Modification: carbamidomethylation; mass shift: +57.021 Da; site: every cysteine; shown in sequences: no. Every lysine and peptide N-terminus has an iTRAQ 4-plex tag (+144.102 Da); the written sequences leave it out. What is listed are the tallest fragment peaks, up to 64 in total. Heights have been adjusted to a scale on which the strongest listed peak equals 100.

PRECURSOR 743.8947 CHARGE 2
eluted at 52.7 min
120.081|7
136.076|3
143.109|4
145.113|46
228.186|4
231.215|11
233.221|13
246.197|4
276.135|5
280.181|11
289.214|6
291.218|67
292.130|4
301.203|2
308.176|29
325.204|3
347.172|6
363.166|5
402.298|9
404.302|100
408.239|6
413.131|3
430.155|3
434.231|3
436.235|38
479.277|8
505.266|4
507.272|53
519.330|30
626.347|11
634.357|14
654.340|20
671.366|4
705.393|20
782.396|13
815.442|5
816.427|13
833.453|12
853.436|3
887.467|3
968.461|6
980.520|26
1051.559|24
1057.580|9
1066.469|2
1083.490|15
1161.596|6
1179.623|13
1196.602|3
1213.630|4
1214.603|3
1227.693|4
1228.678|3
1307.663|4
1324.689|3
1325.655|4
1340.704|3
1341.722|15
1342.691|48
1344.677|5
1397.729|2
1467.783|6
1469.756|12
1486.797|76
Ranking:
#1 YQAFQADDIK (prob. 0.99)
Monoisotopic mass: 1485.7707 Da
Precursor mass error: +2.8 ppm
Intensity explained: 63%
Precursor neutral mass: 1485.775 Da
Residues whose order the peaks leave open: none
Fragment assignments:
120.081  F immonium
136.076  Y immonium
276.135  FQ internal
280.181  a1
291.218  y1
308.176  b1
347.172  QAF internal
404.302  y2
408.239  a2
436.235  b2
479.277  a3
507.272  b3
519.330  y3
626.347  a4
634.357  y4
654.340  b4
705.393  y5
782.396  b5
815.442  y6-H2O
816.427  y6-NH3
833.453  y6
853.436  b6
968.461  b7
980.520  y7
1051.559  y8
1066.469  b8-NH3
1083.490  b8
1161.596  y9-H2O
1179.623  y9

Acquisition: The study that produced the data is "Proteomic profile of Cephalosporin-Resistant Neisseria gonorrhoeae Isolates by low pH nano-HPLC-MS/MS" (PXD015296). The material is from Neisseria gonorrhoeae. Sample details: material: cells; medium: GC agar; time: 20 h growth; extract: whole-cell lysate, tryptic peptides; itraq channels: reference strain ATCC 49226 (114) and three cephalosporin-resistant clinical isolates (115, 116, 117). Protein cleavage by trypsin. MS instrument: Q Exactive.